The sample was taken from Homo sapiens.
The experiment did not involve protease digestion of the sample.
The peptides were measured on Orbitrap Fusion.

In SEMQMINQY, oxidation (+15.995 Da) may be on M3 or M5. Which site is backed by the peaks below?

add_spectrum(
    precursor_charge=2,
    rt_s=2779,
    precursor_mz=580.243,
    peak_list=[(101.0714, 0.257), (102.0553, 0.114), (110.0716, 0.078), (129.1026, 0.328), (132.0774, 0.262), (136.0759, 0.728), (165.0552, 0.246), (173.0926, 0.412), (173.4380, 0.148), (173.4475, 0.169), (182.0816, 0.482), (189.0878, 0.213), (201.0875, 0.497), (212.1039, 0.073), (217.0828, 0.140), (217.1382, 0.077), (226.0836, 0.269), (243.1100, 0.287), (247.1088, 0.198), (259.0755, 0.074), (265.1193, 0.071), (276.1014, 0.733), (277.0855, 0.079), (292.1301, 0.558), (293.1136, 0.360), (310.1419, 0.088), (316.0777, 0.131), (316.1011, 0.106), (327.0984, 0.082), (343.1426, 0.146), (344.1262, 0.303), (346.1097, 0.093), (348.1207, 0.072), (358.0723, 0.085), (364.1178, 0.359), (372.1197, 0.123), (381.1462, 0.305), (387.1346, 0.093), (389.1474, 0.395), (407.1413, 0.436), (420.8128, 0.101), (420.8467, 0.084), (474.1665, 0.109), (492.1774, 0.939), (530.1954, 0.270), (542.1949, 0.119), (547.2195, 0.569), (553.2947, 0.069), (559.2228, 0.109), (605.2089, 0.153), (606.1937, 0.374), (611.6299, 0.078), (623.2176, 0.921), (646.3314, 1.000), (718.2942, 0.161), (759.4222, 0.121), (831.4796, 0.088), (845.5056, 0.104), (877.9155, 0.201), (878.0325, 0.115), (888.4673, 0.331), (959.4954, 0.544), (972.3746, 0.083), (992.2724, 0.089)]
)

When tested against b3 at 364.1178 and b4 at 492.1774, the placement at M3 holds and the placement at M5 does not. It sits on M3: SEM[+15.9949]QMINQY.

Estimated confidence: 0.99
Assigned peaks:
| m/z | ion |
|---|---|
| 492.1774 | b4 |
| 623.2176 | b5 |
| 136.0759 | imm(Y) |
| 292.1301 | y2-H2O |
| 182.0816 | y1 |
| 407.1413 | internal-M[+15.9949]QM |
| 606.1937 | b5-NH3 |
| 293.1136 | y2-NH3 |
| 364.1178 | b3 |
| 101.0714 | imm(Q) |
| 189.0878 | a2 |
| 718.2942 | b6-H2O |
| 605.2089 | b5-H2O |
| 217.0828 | b2 |
| 102.0553 | imm(E) |
| 474.1665 | b4-H2O |
| 559.2228 | b5-CH4SO |
| 346.1097 | b3-H2O |
| 310.1419 | y2 |